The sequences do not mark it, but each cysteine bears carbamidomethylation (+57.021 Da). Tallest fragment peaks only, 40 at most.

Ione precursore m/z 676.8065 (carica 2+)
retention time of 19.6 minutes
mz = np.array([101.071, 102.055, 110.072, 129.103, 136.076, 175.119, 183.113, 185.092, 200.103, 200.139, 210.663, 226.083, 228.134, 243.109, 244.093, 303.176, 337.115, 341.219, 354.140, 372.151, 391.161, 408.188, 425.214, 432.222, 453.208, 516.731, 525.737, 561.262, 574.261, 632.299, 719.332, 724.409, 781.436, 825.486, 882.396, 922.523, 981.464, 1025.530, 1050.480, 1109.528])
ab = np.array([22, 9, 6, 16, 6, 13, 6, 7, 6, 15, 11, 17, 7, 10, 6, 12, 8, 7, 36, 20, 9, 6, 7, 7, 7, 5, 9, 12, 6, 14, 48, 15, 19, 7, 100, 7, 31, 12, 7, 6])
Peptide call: ENQVYSAEEQR (confidence 99%)
Modified residues: none | Molecular formula: C55H85N17O23 | Theoretical neutral mass: 1351.6004 Da | Mass error: -1.5 ppm | Matched intensity: 69% | Bond coverage: 9 of 10 | Protein match: NF-kappa-B-activating protein C-terminal domain-containing protein (TGGT1_288350, S7UPG1) | Position in protein: 998-1008 | Residues the ladder does not order: E1-N2
Assigned peaks: 175.119 y1 | 303.176 y2 | 432.222 y3 | 561.262 y4 | 632.299 y5 | 719.332 y6 | 882.396 y7 | 981.464 y8 | 1109.528 y9 | 244.093 b2 | 372.151 b3 | 226.083 b2-H2O | 354.140 b3-H2O | 453.208 b4-H2O | 102.055 a1 | 200.139 internal-QV-CO | 228.134 internal-QV | 243.109 internal-NQ | 101.071 imm(Q) | 136.076 imm(Y)

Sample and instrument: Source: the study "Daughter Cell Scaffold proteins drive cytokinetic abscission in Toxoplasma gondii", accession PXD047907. Species: Toxoplasma gondii GT1. Experimental condition: material: tachyzoites. Proteolytic enzyme: trypsin. Tandem mass spectra were obtained on Q Exactive.